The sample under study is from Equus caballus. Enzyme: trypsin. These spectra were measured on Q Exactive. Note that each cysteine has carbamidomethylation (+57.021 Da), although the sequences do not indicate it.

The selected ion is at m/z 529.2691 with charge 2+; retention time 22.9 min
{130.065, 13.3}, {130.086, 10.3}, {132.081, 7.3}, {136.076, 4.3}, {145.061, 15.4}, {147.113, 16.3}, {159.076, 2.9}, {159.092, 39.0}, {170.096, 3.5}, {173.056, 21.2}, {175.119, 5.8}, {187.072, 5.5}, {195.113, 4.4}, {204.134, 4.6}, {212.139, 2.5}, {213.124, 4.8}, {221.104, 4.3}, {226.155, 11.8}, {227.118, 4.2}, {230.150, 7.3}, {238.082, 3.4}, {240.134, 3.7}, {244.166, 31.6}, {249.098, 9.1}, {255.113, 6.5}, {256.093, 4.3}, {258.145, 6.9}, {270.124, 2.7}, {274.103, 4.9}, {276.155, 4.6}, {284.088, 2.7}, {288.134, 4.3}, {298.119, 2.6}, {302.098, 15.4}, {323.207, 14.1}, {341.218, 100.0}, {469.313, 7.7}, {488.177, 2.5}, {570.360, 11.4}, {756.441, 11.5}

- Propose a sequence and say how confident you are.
  1. N(+0.98)GEWTKPPK - near certain

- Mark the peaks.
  {"130.086": "y1-17", "145.061": "a2", "147.113": "y1", "159.076": "internal-GE-28", "159.092": "Imm-W", "173.056": "b2", "187.072": "internal-GE", "195.113": "internal-PP", "212.139": "internal-TK-18", "226.155": "y2-18", "230.150": "internal-TK", "244.166": "y2", "270.124": "internal-WT-18", "274.103": "a3", "284.088": "b3-18", "288.134": "internal-WT", "302.098": "b3", "323.207": "y3-18", "341.218": "y3", "469.313": "y4", "488.177": "b4", "570.360": "y5", "756.441": "y6"}